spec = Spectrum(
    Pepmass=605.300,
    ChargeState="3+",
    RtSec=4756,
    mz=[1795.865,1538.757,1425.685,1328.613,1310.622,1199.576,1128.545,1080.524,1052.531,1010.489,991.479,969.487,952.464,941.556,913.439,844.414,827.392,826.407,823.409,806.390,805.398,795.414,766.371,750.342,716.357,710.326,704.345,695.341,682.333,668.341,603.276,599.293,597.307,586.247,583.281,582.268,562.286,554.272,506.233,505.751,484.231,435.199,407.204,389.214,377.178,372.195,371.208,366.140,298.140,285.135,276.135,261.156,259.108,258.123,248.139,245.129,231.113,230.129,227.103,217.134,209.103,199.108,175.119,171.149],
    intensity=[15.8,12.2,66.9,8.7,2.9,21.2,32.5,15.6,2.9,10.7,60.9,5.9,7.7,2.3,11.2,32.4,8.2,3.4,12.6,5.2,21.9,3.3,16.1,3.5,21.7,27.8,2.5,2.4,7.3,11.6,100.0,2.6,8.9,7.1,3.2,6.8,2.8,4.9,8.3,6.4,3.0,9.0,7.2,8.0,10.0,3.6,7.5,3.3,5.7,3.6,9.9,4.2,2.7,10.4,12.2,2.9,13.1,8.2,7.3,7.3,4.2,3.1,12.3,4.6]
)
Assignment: QFLPEAHFQIPESDR
Estimated probability: 99%
Lower-ranked matches: -
Modifications: none; Calculated mass: 1812.8795 Da; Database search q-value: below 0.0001; Order taken from the database: Q1-F2, P11-E12, S13-D14
What each peak is: 603.276 [y5] | 1425.685 [y12] | 991.479 [y8] | 1128.545 [y9] | 844.414 [y7] | 710.326 [int PEAHFQ] | 805.398 [b7-H2O] | 716.357 [y6] | 1199.576 [y10] | 1080.524 [b9-H2O] | 823.409 [b7] | 175.119 [y1] | 1538.757 [y13] | 248.139 [a2] | 668.341 [b6-H2O] | 258.123 [b2-H2O] | 377.178 [y3] | 276.135 [b2] | 435.199 [int PEAH] | 597.307 [b5-H2O] | 1328.613 [y11] | 827.392 [y7-NH3] | 389.214 [b3] | 952.464 [b8-H2O] | 371.208 [b3-H2O] | 227.103 [int PE] | 586.247 [y5-NH3] | 582.268 [int PEAHF] | 298.140 [int PEA] | 806.390 [b7-NH3] | 209.103 [int AH] | 372.195 [b3-NH3] | 285.135 [int HF] | 826.407 [y7-H2O] | 795.414 [a7] | 199.108 [int PE-CO] | 484.231 [int AHFQ] | 1310.622 [y11-H2O] | 259.108 [b2-NH3] | 599.293 [precursor-H2O+++] | 704.345 [y12-H2O++]
Probable second peptide in the scan: VVPFGFSVDNK (2+, m/z 604.82): 261.156 [y2] | 562.286 [y5] | 766.371 [y7] | 913.439 [y8] | 1010.489 [y9]

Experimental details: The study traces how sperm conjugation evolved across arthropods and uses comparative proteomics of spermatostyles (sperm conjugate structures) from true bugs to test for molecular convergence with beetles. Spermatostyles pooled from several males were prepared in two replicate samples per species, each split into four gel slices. Sample conditions: organism: Cuerna striata; material: spermatostyles (pooled from several males); extract: SDS-PAGE gel slice, in-gel tryptic digest; fraction: gel slice 2. The digest was prepared with trypsin. Tandem mass spectra were obtained on Orbitrap Fusion Lumos.